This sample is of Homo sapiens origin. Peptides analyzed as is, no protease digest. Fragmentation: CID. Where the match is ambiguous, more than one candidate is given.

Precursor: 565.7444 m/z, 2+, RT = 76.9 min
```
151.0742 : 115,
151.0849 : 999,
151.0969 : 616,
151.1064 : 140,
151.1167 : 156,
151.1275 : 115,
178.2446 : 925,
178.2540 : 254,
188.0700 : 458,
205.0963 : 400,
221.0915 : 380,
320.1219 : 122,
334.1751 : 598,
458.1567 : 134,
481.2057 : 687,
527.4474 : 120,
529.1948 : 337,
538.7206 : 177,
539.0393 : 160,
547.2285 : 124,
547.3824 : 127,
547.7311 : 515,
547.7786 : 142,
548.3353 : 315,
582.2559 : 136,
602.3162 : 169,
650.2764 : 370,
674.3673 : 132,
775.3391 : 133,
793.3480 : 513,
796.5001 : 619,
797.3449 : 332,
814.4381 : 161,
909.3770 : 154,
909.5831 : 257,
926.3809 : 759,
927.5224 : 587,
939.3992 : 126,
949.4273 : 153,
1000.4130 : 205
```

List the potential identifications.
SSYPNTFEW (almost certain)

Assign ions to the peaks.
205.0963 [y(1)], 320.1219 [b(3)-H2O], 481.2057 [y(3)], 582.2559 [y(4)], 650.2764 [b(6)], 775.3391 [y(6)-H2O], 793.3480 [y(6)], 797.3449 [b(7)], 926.3809 [b(8)]
Looks chimeric with: YIDPIAM[Oxidation]EY [z=2] - 458.1567 [y(3)], 529.1948 [y(4)], 602.3162 [b(5)], 949.4273 [b(8)]